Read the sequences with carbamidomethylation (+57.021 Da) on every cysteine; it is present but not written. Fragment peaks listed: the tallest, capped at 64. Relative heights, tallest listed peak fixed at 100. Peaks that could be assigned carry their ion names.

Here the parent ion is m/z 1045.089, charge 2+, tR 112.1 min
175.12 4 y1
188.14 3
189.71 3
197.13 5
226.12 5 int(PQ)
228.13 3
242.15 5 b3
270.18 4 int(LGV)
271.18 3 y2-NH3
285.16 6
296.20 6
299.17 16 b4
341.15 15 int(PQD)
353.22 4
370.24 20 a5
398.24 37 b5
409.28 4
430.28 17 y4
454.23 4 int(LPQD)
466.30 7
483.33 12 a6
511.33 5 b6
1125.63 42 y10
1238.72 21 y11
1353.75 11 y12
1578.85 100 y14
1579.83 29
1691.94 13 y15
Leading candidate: GALGVLPQDLPLQELDAAIR (strong, 90%)
Modifications: none; Calculated monoisotopic mass: 2088.1579 Da; Intensity explained: 83%

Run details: Species of origin: Microbacterium sp. Sample details: strain: HG3. Digestion of the proteins employed trypsin. These spectra were measured on Q Exactive HF.